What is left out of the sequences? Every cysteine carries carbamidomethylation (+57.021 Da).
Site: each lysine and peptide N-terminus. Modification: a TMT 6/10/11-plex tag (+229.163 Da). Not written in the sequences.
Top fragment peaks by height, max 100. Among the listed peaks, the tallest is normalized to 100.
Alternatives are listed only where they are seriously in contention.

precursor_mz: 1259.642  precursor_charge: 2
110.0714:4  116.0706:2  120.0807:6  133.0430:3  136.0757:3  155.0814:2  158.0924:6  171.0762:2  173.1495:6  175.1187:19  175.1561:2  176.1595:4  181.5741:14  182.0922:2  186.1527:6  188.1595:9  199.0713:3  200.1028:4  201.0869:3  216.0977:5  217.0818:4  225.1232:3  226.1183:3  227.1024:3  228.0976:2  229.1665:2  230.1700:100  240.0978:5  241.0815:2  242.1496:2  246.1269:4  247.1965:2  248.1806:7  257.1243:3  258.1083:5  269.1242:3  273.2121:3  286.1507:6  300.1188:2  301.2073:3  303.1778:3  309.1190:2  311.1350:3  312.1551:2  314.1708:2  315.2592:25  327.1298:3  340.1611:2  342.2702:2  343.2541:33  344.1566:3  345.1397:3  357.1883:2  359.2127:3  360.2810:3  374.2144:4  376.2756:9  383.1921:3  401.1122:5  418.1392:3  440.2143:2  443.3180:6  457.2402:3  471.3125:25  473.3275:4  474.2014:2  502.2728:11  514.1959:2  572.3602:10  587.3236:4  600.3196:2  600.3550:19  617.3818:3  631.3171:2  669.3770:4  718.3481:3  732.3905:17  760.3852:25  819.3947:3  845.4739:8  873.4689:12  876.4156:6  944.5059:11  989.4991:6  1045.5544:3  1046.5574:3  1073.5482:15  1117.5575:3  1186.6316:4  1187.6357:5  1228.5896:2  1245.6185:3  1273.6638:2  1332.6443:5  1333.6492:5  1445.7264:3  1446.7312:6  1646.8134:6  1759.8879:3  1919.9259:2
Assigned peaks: 175.12 (y1 +R), 303.18 (y2 +Q), 374.21 (y3 +A), 502.27 (y4 +Q), 631.32 (y5 +E), 718.35 (y6 +S), 819.39 (y7 +T), 876.42 (y8 +G), 989.50 (y9 +L), 1117.56 (y10 +Q), 1245.62 (y11 +Q), 1332.64 (y12 +S), 1445.73 (y13 +L), 343.25 (b1 +L), 471.31 (b2 +Q), 600.36 (b3 +E), 760.39 (b4 +C), 873.47 (b5 +I), 944.51 (b6 +A), 1073.55 (b7 +E), 1186.63 (b8 +L), 1273.66 (b9 +S), 158.09 (y1-NH3), 286.15 (y2-NH3), 357.19 (y3-NH3), 1228.59 (y11-NH3), 315.26 (a1), 443.32 (a2), 572.36 (a3), 732.39 (a4), 845.47 (a5), 1045.55 (a7), 199.07 (internal-SE-H2O), 200.10 (internal-QA), 201.09 (internal-AE), 216.10 (internal-SQ), 217.08 (internal-SE), 240.10 (internal-QE-H2O), 242.15 (internal-QL), 257.12 (internal-QQ), 258.11 (internal-QE), 314.17 (internal-IAE), 327.13 (internal-SEQ-H2O), 344.16 (internal-SQQ), 345.14 (internal-SEQ), 418.14 (internal-QEC), 457.24 (internal-LSQQ), 474.20 (internal-ECIA), 133.04 (imm. C(cam)), 230.17 (intact tag), 1046.56 (a7 13C), 1187.64 (b8 13C), 1333.65 (y12 13C)
ID: LQECIAELSQQLGTSEQAQR [0.99]
Modified residues: only the fixed ones
Chemical formula: C101[13C]4H177N30[15N]O38S
Intensity explained: 73%
Observed mass: 2517.269 Da
Residues whose order the peaks leave open: none

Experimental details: Material from Mus musculus was analysed. Experimental condition: strain: C57BL/6J background; material: hippocampus; time: postnatal day 20; extract: total proteome (phospho-enrichment flow-through), high-pH reversed-phase fraction; tmt mix: 5 control and 5 Ndr1/2 double knockout hippocampi; fraction: high-pH fraction 4. Digestion: trypsin. The fragmentation method was HCD, and the measurements were made on Orbitrap Eclipse.